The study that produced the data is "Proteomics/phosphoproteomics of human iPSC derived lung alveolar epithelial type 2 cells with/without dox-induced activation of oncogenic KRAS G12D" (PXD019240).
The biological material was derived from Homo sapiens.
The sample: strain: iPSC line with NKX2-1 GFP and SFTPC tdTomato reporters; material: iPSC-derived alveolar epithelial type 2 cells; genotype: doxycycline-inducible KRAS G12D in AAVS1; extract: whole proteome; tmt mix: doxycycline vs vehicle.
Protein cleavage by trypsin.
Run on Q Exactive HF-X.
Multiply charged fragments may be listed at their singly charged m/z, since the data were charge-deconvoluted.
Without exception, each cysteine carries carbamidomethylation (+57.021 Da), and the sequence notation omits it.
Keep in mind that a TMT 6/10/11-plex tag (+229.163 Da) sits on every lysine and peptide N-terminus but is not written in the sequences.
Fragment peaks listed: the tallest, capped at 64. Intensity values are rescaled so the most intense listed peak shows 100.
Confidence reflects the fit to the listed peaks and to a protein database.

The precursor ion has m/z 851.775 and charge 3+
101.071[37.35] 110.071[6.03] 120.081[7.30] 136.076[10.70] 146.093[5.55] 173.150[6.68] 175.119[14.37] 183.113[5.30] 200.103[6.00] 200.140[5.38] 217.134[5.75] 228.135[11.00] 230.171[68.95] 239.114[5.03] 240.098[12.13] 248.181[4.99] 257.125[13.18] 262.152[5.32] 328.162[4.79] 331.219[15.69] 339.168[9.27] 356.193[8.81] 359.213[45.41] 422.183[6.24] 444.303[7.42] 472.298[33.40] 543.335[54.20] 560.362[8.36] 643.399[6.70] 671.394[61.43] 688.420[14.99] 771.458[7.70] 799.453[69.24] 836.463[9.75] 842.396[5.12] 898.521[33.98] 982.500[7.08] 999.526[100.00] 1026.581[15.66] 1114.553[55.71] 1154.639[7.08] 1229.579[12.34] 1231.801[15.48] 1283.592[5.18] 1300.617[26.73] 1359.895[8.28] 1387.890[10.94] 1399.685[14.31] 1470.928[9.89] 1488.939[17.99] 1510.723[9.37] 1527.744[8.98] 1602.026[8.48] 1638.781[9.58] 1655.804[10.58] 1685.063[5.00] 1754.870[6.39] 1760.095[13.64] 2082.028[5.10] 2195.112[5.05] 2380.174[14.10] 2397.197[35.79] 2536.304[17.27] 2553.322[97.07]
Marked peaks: 101.071 -> immonium Q, 136.076 -> immonium Y, 175.119 -> y1, 200.103 -> internal AQ, 200.140 -> internal QV-CO, 228.135 -> internal QV, 230.171 -> whole tag, 257.125 -> internal QQ, 262.152 -> y2, 328.162 -> internal AQQ, 331.219 -> a1, 356.193 -> internal QQV, 359.213 -> b1, 422.183 -> y3, 444.303 -> a2, 472.298 -> b2, 543.335 -> b3, 643.399 -> a4, 671.394 -> b4, 771.458 -> a5, 799.453 -> b5, 836.463 -> y5, 898.521 -> b6, 982.500 -> y6-NH3, 999.526 -> y6, 1026.581 -> b7, 1114.553 -> y7, 1154.639 -> b8, 1229.579 -> y8, 1283.592 -> y9-NH3, 1300.617 -> y9, 1399.685 -> y10, 1510.723 -> y11-NH3, 1527.744 -> y11, 1638.781 -> y12-NH3, 1655.804 -> y12, 1754.870 -> y13, 2082.028 -> y16, 2195.112 -> y17, 2553.322 -> p
Ranked matches:
* ELAQQVQQVADDYGKCSR [firm]
Mods: only the fixed ones; Calculated mass: 2552.3059 Da; Backbone bonds with an ion: 16 of 17; Protein match: Probable ATP-dependent RNA helicase DDX17 (DDX17, Q92841); Position in protein: 255-272; Taxon: Homo sapiens; Precursor neutral mass: 2552.303 Da